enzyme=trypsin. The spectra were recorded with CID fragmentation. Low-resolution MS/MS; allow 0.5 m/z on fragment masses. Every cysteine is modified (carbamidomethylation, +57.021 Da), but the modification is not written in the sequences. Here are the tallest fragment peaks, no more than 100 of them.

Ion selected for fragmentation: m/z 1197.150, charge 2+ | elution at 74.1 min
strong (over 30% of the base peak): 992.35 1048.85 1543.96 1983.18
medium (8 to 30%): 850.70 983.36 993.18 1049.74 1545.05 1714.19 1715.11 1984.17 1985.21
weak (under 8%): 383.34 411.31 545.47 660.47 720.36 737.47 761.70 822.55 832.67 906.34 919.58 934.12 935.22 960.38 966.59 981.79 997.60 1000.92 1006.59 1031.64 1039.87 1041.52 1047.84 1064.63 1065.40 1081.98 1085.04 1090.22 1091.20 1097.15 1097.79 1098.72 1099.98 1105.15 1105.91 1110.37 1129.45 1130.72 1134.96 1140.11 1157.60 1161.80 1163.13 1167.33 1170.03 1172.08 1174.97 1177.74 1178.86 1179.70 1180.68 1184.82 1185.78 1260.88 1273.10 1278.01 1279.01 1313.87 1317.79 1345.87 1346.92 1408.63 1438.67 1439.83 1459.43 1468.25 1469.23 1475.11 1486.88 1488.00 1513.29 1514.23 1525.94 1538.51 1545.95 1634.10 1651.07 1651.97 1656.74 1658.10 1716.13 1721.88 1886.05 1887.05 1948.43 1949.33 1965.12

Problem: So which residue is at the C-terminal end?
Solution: Valine, V.

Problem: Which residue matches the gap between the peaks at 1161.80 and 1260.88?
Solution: The interval measures 99.08 and matches valine (V), residue mass 99.07.

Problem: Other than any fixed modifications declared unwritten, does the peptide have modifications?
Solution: No, none.

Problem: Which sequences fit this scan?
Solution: IALLPGDGIGPEVLESATDVLKSV [confident]

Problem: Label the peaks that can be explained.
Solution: 545.47: y5, 660.47: y6 +D, 761.70: y7 +T, 919.58: y9 +SA, 1161.80: y11 +LE, 1260.88: y12 +V, 1486.88: y14 +PE, 1543.96: y15 +G, 1714.19: y17 +GI, 1886.05: y19 +GD, 1983.18: y20 +P, 992.35: y20++, 411.31: b4, 737.47: b8, 850.70: b9 +I, 1345.87: b14, 1475.11: b15 +E, 1031.64: y10-NH3, 1525.94: y15-H2O, 1965.12: y20-H2O, 983.36: y20-H2O++, 383.34: a4, 822.55: a9, 1048.85: y10 or y21++, 1346.92: b14 isotope, 1488.00: y14 isotope, 1545.05: y15 isotope, 1715.11: y17 isotope, 1887.05: y19 isotope, 1984.17: y20 isotope

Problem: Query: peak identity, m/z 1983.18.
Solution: The ion observed at m/z 1983.18 is y20. It represents the last 20 residues (PGDGIGPEVLESATDVLKSV), charge 1+.